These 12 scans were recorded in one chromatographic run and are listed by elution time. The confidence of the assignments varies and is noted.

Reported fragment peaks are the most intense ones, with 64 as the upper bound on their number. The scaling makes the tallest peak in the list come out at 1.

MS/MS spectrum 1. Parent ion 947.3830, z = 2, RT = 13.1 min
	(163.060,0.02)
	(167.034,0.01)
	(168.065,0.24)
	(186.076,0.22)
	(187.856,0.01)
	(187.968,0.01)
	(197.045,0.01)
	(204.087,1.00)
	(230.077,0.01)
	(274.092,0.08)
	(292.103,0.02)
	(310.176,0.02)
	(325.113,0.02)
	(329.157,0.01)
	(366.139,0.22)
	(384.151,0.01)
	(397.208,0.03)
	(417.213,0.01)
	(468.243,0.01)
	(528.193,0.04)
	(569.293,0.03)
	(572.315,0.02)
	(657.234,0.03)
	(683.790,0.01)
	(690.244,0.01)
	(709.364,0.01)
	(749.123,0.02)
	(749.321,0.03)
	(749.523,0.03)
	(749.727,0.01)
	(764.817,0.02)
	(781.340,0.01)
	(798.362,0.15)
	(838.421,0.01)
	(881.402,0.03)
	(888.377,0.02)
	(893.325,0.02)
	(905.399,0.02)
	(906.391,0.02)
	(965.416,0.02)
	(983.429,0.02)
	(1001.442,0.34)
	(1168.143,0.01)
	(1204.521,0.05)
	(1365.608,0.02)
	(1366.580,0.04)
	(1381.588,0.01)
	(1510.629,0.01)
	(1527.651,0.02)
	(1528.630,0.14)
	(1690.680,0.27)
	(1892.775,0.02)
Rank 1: NDTASYK carrying about 1095 Da of N-glycan of unsettled composition - 0.90
Assignments:
HexNAc-2H2O 168.065
HexNAc-H2O 186.076
HexNAc 204.087
b2 230.077
y2 310.176
HexHexNAc 366.139
b4-H2O 384.151
y3 397.208
y4 468.243
Hex2HexNAc 528.193
y5 569.293
Y3++ 683.790
Y4++ 764.817
Y0 798.362
Y1 1001.442
Y2 1204.521
Y3 1366.580
Y4 1528.630
Y5 1690.680

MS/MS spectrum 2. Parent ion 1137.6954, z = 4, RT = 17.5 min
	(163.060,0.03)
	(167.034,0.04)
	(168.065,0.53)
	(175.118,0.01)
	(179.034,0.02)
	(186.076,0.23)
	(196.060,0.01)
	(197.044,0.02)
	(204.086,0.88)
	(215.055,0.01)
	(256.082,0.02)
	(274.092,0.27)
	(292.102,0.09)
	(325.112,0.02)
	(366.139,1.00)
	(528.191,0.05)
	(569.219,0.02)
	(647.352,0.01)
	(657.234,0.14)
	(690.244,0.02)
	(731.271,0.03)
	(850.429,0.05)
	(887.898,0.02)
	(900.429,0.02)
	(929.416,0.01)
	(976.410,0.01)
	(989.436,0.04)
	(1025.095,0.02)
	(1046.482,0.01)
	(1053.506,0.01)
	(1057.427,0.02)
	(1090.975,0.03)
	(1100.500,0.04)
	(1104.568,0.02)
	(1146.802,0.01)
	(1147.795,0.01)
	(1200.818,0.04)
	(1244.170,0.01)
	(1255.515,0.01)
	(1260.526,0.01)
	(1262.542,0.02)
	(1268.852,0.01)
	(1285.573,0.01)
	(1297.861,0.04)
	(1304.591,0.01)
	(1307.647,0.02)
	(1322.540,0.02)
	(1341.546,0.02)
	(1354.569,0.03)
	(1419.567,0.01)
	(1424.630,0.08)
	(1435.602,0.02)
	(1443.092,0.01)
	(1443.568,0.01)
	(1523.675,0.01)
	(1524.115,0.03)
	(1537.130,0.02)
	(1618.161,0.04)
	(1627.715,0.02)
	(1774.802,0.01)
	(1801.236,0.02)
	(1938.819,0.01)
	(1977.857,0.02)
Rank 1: N[+2772.9840]HTHGAC[+57.0215]LVEC[+57.0215]PSHR - 0.90
Mods: an N-glycan of composition HexNAc6Hex6NeuAc2 on N1, carbamidomethylation on C7 and carbamidomethylation on C11; Monoisotopic mass: 4546.7628 Da; Precursor error: -2.3 ppm
Assignments:
HexNAc-2H2O 168.065
y1 175.118
HexNAc-H2O 186.076
HexNAc 204.086
NeuAc-H2O 274.092
NeuAc 292.102
HexHexNAc 366.139
Hex2HexNAc 528.191
HexHexNAcNeuAc 657.234
Y0++ 887.898
Y1++ 989.436
Y2++ 1090.975
y11 1285.573
y13 1523.675
Y0 1774.802
Y1 1977.857

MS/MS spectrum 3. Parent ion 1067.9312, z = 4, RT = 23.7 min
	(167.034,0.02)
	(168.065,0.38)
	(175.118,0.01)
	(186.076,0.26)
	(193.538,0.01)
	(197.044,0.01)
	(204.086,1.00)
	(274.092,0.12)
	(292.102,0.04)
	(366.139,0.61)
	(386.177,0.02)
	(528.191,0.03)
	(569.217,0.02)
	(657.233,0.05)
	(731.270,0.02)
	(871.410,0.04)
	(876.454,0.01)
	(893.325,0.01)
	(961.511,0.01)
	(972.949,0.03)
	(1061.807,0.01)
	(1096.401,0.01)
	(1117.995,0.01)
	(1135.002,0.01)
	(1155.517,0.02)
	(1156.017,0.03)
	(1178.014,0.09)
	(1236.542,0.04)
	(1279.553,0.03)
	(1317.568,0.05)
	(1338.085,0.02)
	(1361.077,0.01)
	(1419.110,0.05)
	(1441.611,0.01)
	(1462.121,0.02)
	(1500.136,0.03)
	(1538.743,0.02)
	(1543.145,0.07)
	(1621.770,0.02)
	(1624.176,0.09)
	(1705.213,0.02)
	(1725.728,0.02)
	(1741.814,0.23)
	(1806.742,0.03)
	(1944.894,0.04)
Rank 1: unidentified

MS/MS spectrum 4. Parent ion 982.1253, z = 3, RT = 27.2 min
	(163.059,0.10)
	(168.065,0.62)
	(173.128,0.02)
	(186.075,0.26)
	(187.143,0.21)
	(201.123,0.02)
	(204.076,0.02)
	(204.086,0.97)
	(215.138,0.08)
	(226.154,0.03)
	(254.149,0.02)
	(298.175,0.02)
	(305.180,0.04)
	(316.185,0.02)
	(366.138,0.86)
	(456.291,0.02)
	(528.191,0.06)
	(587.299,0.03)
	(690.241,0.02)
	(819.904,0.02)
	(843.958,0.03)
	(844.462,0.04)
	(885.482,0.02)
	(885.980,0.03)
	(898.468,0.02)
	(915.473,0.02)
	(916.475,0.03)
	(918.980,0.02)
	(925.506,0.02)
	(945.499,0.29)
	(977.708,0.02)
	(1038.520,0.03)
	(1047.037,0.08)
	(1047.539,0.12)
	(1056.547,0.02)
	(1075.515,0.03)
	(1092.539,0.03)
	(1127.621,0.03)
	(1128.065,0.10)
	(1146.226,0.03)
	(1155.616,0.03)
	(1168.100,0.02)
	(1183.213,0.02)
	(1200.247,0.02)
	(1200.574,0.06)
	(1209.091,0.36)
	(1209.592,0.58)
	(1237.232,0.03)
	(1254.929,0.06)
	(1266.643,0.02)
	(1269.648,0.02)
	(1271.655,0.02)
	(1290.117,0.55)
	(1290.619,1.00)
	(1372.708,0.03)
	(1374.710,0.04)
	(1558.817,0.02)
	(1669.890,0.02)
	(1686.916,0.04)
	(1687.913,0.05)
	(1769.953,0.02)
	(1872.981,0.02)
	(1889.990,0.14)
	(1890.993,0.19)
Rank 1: VTVRPGESVMVN[+1257.4494]ISAK - 0.90
Mods: an N-glycan of composition HexNAc3Hex4 on N12; Monoisotopic mass: 2943.3629 Da; Precursor error: -3.0 ppm
Assignments:
HexNAc-2H2O 168.065
a2 173.128
HexNAc-H2O 186.075
b2 201.123
HexNAc 204.086
y3 305.180
HexHexNAc 366.138
b4 456.291
Hex2HexNAc 528.191
Y0++ 843.958
y8-NH3 844.462
b9 925.506
Y1++ 945.499
Y2++ 1047.037
Y2++ isotope 1047.539
b10 1056.547
a11 1127.621
Y3++ 1128.065
b11 1155.616
Y4++ 1209.091
Y4++ isotope 1209.592
b12 1269.648
Y5++ 1290.117
Y5++ isotope 1290.619
Y0 1686.916
Y0 isotope 1687.913
Y1 1889.990
Y1 isotope 1890.993

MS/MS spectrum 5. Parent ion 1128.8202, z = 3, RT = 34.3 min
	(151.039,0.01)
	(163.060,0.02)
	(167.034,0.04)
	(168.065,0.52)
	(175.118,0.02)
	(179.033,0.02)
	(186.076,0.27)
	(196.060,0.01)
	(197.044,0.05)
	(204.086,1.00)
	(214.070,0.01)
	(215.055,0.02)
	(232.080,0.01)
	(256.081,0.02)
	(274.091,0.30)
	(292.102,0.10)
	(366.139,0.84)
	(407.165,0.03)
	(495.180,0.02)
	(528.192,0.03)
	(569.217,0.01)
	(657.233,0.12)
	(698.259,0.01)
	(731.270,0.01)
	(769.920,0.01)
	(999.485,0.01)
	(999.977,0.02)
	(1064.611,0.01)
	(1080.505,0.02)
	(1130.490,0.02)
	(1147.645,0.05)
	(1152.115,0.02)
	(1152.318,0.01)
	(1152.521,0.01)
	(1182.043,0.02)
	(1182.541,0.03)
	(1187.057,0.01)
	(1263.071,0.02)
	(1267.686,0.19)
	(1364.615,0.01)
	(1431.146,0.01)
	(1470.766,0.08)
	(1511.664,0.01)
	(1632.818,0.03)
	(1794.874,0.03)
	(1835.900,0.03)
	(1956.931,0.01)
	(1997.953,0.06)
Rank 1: no confident match

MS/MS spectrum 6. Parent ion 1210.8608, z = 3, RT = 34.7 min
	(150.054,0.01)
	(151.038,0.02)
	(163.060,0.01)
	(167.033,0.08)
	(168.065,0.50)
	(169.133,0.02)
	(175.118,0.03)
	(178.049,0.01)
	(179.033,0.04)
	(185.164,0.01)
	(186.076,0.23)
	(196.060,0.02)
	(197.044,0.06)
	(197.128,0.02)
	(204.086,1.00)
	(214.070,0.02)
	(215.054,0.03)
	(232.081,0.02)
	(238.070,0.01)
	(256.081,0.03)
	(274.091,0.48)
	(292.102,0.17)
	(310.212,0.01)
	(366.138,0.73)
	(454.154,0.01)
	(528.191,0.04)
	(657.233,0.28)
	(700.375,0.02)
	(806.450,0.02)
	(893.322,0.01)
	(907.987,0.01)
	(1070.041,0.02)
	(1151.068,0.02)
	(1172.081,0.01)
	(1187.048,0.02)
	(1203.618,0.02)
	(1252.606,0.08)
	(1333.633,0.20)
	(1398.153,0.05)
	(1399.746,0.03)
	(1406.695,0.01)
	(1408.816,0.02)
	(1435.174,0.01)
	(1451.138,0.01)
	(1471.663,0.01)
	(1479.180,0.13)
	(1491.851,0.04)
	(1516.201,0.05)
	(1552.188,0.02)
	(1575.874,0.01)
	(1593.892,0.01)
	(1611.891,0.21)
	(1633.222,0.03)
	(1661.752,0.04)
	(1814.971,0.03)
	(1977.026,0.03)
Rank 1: unknown

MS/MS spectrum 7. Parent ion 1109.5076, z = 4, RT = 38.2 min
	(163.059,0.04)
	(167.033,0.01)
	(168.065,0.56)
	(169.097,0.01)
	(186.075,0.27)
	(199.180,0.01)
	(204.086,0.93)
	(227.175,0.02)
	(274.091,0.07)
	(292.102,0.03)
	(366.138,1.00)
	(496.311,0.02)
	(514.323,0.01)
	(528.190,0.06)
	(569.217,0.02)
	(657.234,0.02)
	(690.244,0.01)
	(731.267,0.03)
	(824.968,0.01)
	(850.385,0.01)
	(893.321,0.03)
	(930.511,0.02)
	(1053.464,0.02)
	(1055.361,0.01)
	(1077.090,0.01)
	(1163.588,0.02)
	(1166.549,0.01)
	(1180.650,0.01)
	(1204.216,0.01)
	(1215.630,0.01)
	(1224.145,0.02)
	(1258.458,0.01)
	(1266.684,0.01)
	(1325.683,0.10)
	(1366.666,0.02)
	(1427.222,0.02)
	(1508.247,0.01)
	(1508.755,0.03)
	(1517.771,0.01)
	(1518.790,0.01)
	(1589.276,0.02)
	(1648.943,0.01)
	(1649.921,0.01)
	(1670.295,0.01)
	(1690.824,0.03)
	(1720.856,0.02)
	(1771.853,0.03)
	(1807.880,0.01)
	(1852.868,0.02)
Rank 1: LLISSLSESPASVSILSQADNTSK with an N-glycan of about 1988 Da, composition not settled - 0.90
Assignments:
HexNAc-2H2O 168.065
int. PA 169.097
HexNAc-H2O 186.075
a2 199.180
HexNAc 204.086
b2 227.175
HexHexNAc 366.138
b5-H2O 496.311
b5 514.323
Hex2HexNAc 528.190
y8 850.385
b9 930.511
y11 1163.588
Y0++ 1224.145
b13-H2O 1266.684
Y1++ 1325.683
Y2++ 1427.222
Y3++ 1508.247
Y3++ isotope 1508.755
y15 1517.771
Y4++ 1589.276
Y5++ 1670.295

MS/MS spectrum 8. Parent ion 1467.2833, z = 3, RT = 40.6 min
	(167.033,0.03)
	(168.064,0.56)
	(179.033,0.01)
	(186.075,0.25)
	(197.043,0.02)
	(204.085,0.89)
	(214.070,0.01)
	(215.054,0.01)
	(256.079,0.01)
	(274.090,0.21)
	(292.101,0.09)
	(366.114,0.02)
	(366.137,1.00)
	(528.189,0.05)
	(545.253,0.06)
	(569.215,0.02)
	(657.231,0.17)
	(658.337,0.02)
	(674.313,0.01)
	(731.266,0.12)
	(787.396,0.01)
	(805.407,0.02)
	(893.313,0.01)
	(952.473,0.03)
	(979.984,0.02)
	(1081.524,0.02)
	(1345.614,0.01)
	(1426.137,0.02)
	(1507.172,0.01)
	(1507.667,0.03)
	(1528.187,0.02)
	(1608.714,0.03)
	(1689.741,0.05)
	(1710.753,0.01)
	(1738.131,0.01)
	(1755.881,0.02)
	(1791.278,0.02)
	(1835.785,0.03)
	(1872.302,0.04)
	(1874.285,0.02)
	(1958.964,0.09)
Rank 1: YLGN[+2643.9414]ATAIFFLPDEGK - 0.90
Mods: an N-glycan of composition HexNAc6Hex7NeuAc1 on N4; Monoisotopic mass: 4398.8294 Da; Precursor error: -0.3 ppm
Assignments:
HexNAc-2H2O 168.064
HexNAc-H2O 186.075
HexNAc 204.085
NeuAc-H2O 274.090
NeuAc 292.101
HexHexNAc 366.137
Hex2HexNAc 528.189
y5 545.253
HexHexNAcNeuAc 657.231
y6 658.337
b7-NH3 674.313
b8-NH3 787.396
y7 805.407
y8 952.473
Y1++ 979.984
b10-NH3 1081.524
Y0 1755.881
Y1 1958.964

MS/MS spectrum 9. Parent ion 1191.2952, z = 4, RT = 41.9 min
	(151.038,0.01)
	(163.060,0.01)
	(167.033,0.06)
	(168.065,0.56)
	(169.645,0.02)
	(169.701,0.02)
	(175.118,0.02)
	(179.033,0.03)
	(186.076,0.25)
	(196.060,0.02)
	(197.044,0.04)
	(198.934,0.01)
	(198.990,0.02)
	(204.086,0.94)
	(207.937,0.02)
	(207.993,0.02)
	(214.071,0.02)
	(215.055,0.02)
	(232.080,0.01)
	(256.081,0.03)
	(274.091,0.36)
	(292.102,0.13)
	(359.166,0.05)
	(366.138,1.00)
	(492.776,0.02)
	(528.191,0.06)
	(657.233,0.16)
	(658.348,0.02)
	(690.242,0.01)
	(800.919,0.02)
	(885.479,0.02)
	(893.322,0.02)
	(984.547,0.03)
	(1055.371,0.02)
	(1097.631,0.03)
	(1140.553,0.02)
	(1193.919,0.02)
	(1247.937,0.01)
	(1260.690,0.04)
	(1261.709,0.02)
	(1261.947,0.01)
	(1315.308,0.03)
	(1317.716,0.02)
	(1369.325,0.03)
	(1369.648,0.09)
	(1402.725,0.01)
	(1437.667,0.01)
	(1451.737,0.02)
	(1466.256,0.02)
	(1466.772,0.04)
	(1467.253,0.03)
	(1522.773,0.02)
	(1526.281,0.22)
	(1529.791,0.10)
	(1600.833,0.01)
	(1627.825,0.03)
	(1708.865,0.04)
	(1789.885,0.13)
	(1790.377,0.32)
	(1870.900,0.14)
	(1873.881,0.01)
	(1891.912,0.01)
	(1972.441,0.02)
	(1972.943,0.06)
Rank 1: RSDSVILNVLYGPDAPTISPLN[+1913.6770]TSYR - 0.90
Mods: an N-glycan of composition HexNAc4Hex5NeuAc1 on N22; Monoisotopic mass: 4761.1537 Da; Precursor error: -0.4 ppm
Assignments:
HexNAc-2H2O 168.065
y1 175.118
HexNAc-H2O 186.076
HexNAc 204.086
NeuAc-H2O 274.091
NeuAc 292.102
b3 359.166
HexHexNAc 366.138
b9++ 492.776
Hex2HexNAc 528.191
HexHexNAcNeuAc 657.233
b6 658.348
b15++ 800.919
b8 885.479
b9 984.547
b10 1097.631
b11 1260.690
b12 1317.716
Y1++ 1526.281
b14 1529.791
b15 1600.833
Y2++ 1627.825
Y3++ 1708.865
Y4++ 1789.885
Y4++ isotope 1790.377
Y5++ 1870.900

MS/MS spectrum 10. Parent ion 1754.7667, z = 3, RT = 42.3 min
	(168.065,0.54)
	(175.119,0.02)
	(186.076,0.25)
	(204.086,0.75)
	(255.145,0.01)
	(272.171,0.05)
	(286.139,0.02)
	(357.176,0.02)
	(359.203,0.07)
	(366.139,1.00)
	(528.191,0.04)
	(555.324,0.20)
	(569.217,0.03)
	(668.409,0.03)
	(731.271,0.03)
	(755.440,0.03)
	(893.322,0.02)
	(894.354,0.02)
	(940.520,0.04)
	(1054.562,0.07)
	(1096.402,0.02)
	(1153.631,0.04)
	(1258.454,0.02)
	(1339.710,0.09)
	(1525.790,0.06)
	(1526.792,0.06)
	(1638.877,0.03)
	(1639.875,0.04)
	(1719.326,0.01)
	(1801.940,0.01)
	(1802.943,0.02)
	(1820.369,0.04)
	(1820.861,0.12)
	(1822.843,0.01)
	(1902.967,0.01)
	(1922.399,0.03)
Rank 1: no reliable match

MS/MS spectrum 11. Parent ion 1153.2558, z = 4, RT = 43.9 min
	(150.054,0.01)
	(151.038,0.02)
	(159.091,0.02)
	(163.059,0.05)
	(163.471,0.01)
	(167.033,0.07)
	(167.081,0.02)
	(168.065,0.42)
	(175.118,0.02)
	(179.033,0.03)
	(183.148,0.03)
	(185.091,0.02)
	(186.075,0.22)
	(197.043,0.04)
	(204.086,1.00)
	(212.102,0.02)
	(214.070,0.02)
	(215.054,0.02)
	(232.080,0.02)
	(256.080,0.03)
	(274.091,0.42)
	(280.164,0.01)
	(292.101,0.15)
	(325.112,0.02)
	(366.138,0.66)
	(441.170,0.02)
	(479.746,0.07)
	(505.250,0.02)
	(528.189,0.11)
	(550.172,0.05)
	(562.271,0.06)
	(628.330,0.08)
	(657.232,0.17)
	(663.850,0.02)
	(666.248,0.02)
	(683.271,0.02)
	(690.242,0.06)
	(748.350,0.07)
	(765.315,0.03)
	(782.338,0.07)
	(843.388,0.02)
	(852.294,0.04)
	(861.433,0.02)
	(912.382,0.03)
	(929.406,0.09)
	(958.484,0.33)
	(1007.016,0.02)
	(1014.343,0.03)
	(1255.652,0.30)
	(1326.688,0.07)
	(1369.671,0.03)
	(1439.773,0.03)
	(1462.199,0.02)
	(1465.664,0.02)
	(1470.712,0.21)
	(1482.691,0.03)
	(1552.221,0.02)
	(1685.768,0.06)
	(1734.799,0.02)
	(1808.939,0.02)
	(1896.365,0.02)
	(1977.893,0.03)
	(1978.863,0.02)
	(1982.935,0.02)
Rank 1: not identified

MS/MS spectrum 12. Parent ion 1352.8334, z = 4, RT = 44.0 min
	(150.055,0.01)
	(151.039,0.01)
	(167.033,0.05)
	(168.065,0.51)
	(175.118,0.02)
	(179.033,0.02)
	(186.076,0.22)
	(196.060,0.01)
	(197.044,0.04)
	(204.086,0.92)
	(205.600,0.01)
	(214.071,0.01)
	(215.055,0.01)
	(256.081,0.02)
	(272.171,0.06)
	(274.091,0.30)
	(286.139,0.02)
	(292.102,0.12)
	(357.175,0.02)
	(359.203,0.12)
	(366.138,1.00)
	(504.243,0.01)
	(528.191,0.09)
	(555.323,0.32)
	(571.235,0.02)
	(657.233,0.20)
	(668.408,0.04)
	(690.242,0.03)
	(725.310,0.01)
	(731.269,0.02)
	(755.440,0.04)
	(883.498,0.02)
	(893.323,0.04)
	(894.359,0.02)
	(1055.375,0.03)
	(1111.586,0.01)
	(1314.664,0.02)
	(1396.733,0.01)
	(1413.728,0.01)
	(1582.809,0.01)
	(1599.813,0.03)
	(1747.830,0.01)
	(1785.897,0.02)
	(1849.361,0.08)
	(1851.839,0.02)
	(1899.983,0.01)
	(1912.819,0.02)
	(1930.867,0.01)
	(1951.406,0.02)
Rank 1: DAVAFTC[+57.0215]EPETQDATYLWWVNN[+1913.6770]QSLPVSPR - 0.90
Mods: carbamidomethylation on C7 and an N-glycan of composition HexNAc4Hex5NeuAc1 on N22; Monoisotopic mass: 5407.3019 Da; Precursor error: +0.5 ppm
Assignments:
HexNAc-2H2O 168.065
y1 175.118
HexNAc-H2O 186.076
HexNAc 204.086
y2 272.171
NeuAc-H2O 274.091
b3 286.139
NeuAc 292.102
b4 357.175
y3 359.203
HexHexNAc 366.138
b5 504.243
Hex2HexNAc 528.191
y5 555.323
int. PETQD 571.235
HexHexNAcNeuAc 657.233
y6 668.408
y7 755.440
y8 883.498
b8 894.359
y10 1111.586
y12 1396.733
y13 1582.809
Y0++ 1747.830
Y1++ 1849.361
b17 1912.819

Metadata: Proteins digested either in solution (ISD) or by protein aggregation capture (PAC); optional plasma pretreatments coded SMSC and RPR; LC-MS/MS proteomics. The proteins had been digested by trypsin. Frag. method: HCD.